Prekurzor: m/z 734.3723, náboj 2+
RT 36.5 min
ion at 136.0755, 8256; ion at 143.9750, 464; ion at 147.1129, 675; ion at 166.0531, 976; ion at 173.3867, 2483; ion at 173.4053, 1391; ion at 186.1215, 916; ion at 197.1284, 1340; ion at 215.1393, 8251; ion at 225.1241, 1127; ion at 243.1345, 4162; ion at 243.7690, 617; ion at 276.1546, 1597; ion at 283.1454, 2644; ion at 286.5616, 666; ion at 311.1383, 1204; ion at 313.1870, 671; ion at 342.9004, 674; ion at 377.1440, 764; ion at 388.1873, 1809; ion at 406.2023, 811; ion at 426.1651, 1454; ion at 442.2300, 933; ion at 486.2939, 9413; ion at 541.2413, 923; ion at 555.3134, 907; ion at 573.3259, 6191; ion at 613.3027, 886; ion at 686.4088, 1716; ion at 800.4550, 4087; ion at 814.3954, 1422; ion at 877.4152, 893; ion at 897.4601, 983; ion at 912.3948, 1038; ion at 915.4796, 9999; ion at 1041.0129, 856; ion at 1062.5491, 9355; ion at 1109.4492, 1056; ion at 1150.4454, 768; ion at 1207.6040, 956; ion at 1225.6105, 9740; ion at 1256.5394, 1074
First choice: EIYFDNLSPLEK [high, 99%]
Modified residues: none | Molecular formula: C68H102N14O22 | Error: +0.5 ppm | Share of listed intensity explained: 81% | Source protein: Putative lipoate-protein ligase A (lplA, A0A0D8FUS8) | Position in protein: 223-234 | Protein's organism: Ferrimicrobium acidiphilum
Fragment matches: 147.1129 (y_1), 276.1546 (y_2), 486.2939 (y_4), 573.3259 (y_5), 686.4088 (y_6), 800.4550 (y_7), 915.4796 (y_8), 1062.5491 (y_9), 1225.6105 (y_10), 243.1345 (b_2), 406.2023 (b_3), 555.3134 (y_5-H2O), 1207.6040 (y_10-H2O), 225.1241 (b_2-H2O), 388.1873 (b_3-H2O), 877.4152 (b_7-H2O), 215.1393 (a_2), 283.1454 (YF-CO internal), 311.1383 (YF internal), 377.1440 (FDN internal), 426.1651 (YFD internal), 136.0755 (imm. Y)

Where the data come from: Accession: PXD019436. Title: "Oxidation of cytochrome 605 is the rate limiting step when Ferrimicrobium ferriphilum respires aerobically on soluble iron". Species of origin: Ferrimicrobium acidiphilum DSM 19497. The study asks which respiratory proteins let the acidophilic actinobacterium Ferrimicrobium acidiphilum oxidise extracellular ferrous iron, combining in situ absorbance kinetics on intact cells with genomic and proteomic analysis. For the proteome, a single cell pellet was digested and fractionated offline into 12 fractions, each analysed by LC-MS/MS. Sample conditions: run type: fraction series; strain: DSM 19497; material: cells; fraction: basic reverse phase fraction 08. Proteolytic enzyme: trypsin. MS2 spectra: HCD, acquired on Orbitrap Fusion.